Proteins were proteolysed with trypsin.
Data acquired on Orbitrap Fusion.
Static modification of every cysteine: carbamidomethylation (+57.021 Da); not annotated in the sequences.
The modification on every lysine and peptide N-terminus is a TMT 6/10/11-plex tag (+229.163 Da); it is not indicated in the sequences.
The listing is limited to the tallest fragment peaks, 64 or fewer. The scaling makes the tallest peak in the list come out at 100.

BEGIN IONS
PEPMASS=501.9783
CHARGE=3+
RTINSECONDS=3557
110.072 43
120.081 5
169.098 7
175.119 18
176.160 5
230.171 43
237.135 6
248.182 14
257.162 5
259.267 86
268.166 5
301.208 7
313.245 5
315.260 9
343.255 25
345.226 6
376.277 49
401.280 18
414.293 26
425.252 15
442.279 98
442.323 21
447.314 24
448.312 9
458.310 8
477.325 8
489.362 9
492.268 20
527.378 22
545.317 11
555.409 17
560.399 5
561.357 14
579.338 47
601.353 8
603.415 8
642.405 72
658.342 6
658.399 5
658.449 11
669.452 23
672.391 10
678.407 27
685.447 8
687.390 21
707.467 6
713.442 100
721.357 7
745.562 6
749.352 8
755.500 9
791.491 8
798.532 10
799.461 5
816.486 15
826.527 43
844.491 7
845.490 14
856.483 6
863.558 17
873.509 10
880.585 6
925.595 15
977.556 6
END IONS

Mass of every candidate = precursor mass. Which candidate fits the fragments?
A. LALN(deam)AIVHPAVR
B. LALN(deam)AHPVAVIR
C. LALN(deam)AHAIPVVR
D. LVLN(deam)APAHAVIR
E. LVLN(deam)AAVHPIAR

Answer: A
b and y ions matched: 14 for A, 9 for B, 8 for C, 5 for D and 4 for E.

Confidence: 0.99
Explained peaks: b5 (713.44); y4 (442.28); b4 (642.41); y5 (579.34); intact tag (230.17); b6 (826.53); H immonium (110.07); y6 (678.41); b2 (414.29); b1 (343.26); b3 (527.38); y1 (175.12); y4-17 (425.25); b7 (925.60); a6 (798.53); a1 (315.26); y7 (791.49); a5 (685.45); PA internal (169.10); y9 (977.56); y3 (345.23); VH internal (237.14); y2-17 (257.16); PAV internal (268.17)